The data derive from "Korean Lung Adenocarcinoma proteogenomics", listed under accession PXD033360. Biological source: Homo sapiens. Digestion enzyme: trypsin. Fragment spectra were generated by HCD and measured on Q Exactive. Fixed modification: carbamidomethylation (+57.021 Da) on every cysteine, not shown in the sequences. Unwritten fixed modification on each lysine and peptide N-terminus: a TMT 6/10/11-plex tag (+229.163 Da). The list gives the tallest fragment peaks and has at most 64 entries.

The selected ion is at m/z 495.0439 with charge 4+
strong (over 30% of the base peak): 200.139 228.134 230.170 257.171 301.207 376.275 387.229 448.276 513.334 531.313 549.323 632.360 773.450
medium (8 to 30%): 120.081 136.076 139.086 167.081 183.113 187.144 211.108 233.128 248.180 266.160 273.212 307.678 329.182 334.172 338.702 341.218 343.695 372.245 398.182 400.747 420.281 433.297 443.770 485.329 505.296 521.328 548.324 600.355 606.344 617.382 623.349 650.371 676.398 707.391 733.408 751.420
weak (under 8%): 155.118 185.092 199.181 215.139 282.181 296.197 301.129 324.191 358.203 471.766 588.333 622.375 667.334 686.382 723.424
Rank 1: AFTTTLNLLPYHK
Reliability: 0.99
Molecular formula: C88[13C]8H151N19[15N]2O23
Calculated monoisotopic mass: 1976.1501 Da
Precursor error: -1.8 ppm
Bond coverage: 10 of 12
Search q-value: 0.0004
Observed mass: 1976.146 Da
Order not fixed by the main ion series: L6-L8
Peak assignments:
immonium F: 120.081
immonium Y: 136.076
TL-CO internal: 187.144
LN-CO internal: 200.139
TL internal: 215.139
LN internal: 228.134
tag ion: 230.170
y_2^2: 257.171
a_1: 273.212
YH internal: 301.129
b_1: 301.207
TLN internal: 329.182
y_3^2: 338.702
LNL internal: 341.218
y_1: 376.275
y_4^2: 387.229
PYH internal: 398.182
a_2: 420.281
y_5^2: 443.770
b_2: 448.276
y_2: 513.334
a_3: 521.328
b_3-H2O: 531.313
b_3: 549.323
a_4: 622.375
b_4-H2O: 632.360
b_4: 650.371
y_3: 676.398
a_5: 723.424
b_5-H2O: 733.408
b_5: 751.420
y_4: 773.450